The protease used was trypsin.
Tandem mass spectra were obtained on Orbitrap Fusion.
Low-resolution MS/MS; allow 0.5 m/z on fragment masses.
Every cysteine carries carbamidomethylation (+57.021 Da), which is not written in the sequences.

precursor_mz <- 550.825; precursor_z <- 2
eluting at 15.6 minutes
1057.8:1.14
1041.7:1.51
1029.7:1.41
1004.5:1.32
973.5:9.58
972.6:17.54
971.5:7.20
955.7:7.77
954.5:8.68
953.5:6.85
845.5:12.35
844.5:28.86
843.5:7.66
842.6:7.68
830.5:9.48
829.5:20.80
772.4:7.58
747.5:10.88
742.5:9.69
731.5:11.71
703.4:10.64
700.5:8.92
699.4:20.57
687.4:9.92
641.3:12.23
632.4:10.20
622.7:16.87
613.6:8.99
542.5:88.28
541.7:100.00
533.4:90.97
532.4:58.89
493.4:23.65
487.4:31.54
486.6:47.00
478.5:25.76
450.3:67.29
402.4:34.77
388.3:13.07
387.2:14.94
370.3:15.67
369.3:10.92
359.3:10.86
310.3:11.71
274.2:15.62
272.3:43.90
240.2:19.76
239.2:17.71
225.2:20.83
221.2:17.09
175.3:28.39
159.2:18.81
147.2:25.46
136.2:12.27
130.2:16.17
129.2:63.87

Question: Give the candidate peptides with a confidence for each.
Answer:
1. KQLVDDVRK, probability 0.99

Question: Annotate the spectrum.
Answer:
  129.2 y(1)-H2O+
  147.2 y(1)+
  239.2 b(2)-H2O+
  240.2 b(2)-NH3+
  370.3 b(3)+
  402.4 y(3)+
  541.7 p-H2O++
  632.4 y(5)+
  699.4 b(6)+
  700.5 b(6)+ iso1
  731.5 y(6)+
  844.5 y(7)+
  845.5 y(7)+ iso1
  954.5 b(8)+
  972.6 y(8)+
  973.5 y(8)+ iso1

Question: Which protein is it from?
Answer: 6-phosphogluconate dehydrogenase, decarboxylating 2 (PGD2, Q9FWA3), residues 326 to 334.